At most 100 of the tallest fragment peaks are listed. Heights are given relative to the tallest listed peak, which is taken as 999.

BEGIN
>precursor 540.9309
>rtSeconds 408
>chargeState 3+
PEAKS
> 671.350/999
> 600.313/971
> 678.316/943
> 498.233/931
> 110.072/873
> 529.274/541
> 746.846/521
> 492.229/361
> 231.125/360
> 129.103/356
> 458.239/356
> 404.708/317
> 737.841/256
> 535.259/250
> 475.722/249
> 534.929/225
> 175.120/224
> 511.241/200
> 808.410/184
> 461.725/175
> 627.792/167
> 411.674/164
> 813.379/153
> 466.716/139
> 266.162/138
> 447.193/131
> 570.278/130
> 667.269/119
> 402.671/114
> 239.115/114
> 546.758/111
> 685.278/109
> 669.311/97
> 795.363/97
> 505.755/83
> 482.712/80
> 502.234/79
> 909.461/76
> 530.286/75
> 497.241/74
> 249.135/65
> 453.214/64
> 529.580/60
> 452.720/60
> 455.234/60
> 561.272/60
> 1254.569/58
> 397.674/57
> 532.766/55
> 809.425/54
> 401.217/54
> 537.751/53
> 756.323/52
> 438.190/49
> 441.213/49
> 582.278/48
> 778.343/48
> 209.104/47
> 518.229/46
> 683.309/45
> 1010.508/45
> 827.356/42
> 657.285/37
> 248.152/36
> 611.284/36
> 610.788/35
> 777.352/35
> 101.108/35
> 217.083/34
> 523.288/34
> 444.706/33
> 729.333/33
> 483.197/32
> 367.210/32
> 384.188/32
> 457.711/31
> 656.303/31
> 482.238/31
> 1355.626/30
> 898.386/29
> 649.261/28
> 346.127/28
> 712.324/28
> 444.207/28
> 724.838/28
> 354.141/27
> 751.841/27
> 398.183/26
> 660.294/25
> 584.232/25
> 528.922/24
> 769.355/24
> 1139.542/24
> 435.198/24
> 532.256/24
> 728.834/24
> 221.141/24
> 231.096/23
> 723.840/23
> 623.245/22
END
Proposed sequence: KHTDETTHAAAGPER
Match confidence: very strong, 99%
Error: +3.5 ppm; Share of listed intensity explained: 76%; Backbone bonds with an ion: 13 of 14; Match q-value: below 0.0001; Protein: DUF697 domain-containing protein (DVU_2282, Q729R7); Residues: 323-337; Taxon: Nitratidesulfovibrio vulgaris; Order not fixed by the main ion series: P13-E14
Peak labels:
671.350  y7
600.313  y6
678.316  y13^2+
498.233  y14^3+
110.072  imm. H
529.274  y5
746.846  y14^2+
458.239  y4
404.708  y8^2+
737.841  y14-18^2+
535.259  precursor-17^3+
475.722  b8^2+
534.929  precursor-18^3+
175.120  y1
511.241  b9^2+
808.410  y8
627.792  y12^2+
813.379  b7
466.716  b8-18^2+
266.162  b2
570.278  y11^2+
239.115  internal-HT
546.758  b10^2+
669.311  y13-18^2+
795.363  b7-18
505.755  y10^2+
502.234  b9-18^2+
909.461  y9
497.241  y10-17^2+
249.135  b2-17
455.234  y9^2+
561.272  y11-18^2+
1254.569  y12
401.217  y3
537.751  b10-18^2+
441.213  y4-17
582.278  b11^2+
209.104  internal-HA
1010.508  y10
248.152  b2-18
611.284  b5
610.788  b12^2+
101.108  a1
217.083  internal-TD
367.210  b3
384.188  y3-17
482.238  b4
1355.626  y13
346.127  internal-TDE
712.324  b6
354.141  internal-HTD
398.183  b7-18^2+
1139.542  y11
723.840  b14^2+

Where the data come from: The study covers Nitratidesulfovibrio vulgaris str. Hildenborough and Methanococcus maripaludis S2. Recorded for this sample: material: whole cells; medium: CCMA medium, anaerobic, 37 °C; time: stationary phase. Enzyme: trypsin. Spectra from Orbitrap Exploris 480, fragmentation method HCD.